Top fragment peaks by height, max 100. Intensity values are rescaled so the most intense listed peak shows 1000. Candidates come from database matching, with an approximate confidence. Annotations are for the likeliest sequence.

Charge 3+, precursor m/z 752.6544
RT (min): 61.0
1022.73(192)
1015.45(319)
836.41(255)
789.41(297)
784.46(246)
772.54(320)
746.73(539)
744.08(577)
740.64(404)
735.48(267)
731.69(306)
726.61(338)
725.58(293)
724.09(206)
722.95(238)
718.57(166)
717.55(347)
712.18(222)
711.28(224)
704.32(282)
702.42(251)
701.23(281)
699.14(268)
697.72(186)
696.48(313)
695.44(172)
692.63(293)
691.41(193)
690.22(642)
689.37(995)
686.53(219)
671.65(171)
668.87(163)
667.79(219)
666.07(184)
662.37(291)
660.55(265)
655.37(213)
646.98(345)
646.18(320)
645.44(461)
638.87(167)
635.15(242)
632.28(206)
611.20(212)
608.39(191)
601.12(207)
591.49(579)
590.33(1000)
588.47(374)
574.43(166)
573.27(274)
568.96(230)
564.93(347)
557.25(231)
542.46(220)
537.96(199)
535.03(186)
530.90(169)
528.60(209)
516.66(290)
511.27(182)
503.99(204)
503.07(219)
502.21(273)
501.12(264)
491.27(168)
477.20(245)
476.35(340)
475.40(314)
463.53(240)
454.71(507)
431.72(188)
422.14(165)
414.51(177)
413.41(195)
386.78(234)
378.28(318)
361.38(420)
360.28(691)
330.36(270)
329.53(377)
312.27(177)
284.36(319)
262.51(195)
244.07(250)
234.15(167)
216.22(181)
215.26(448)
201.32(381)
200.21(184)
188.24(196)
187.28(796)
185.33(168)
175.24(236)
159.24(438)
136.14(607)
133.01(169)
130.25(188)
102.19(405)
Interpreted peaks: 159.24 is imm. W, 175.24 is y1, 187.28 is a2, 215.26 is b2, 312.27 is b3-17, 475.40 is y3, 476.35 is b4, 573.27 is b5-17 or y4-17, 590.33 is y4 or b5, 689.37 is y5, 746.73 is p-18^3+, 784.46 is b14^2+, 836.41 is y6
Proposed sequence: TLNFNEEGDAEEAM[+15.9949]VDNWR (confident, 99%)
Matched intensity: 20%
Bonds covered: 6 of 18
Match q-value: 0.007
From protein: Carbonic anhydrase 2 (Ca2, P00920)
Position in protein: 227-245
Protein's organism: Mus musculus

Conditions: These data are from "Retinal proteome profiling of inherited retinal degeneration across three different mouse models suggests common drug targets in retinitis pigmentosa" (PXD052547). organism=Mus musculus. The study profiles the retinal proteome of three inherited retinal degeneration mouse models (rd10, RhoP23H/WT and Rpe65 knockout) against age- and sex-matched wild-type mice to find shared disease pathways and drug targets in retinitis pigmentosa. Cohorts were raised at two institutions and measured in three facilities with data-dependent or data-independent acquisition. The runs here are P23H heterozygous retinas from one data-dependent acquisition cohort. Experimental condition: material: retina; genotype: RhoP23H/WT heterozygous; health: retinitis pigmentosa model (autosomal dominant). Cleavage enzyme: trypsin. The fragmentation method was HCD, and the measurements were made on Orbitrap Fusion Lumos. Fragments were measured at unit resolution, so match them within 0.5 m/z.